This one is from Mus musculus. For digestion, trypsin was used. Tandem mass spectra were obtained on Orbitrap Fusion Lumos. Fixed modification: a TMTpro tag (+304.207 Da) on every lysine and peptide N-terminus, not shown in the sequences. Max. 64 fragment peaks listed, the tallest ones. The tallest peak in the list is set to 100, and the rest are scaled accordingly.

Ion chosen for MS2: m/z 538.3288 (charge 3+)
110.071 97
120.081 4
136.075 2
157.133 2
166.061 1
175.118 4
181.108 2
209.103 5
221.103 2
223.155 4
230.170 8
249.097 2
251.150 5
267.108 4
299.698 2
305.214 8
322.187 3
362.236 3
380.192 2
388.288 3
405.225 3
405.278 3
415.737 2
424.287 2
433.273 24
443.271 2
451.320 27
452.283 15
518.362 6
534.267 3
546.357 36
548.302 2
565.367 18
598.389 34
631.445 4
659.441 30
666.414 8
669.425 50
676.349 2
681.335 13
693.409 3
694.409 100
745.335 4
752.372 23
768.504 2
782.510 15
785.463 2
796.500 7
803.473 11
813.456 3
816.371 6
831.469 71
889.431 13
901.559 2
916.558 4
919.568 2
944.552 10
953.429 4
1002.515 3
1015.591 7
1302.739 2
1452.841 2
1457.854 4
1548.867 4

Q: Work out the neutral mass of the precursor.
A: Mass (neutral) 1611.965 Da, computed as (m/z − 1.00728) × 3.

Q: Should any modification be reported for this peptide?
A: No, there is none to report.

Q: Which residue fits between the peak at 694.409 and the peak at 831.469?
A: Gap: 137.060 | Match: histidine (H) | Residue mass: 137.059

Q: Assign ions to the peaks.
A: 110.071 imm H, 120.081 imm F, 223.155 internal HL-CO, 249.097 internal EH-H2O, 251.150 internal HL, 267.108 internal EH, 299.698 y2(2+), 305.214 whole tag, 322.187 internal HLA, 380.192 internal LEH, 424.287 a1, 451.320 y1, 452.283 b1, 565.367 b2, 598.389 y2, 666.414 a3, 669.425 y3, 694.409 b3, 782.510 y4, 803.473 a4, 813.456 b4-H2O, 831.469 b4, 916.558 a5, 919.568 y5, 944.552 b5, 1015.591 b6

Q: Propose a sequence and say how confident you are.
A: FLEHLAFK (very high, 99%)

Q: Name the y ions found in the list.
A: y1, y2, y3, y4 and y5.

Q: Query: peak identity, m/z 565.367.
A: Peak m/z 565.367 -> b2: the first 2 residues (FL), charge 1+.

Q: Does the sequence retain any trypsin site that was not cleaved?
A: None were missed.

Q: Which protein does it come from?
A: Cytochrome b-c1 complex subunit 1, mitochondrial (Uqcrc1, Q9CZ13), residues 92 to 99.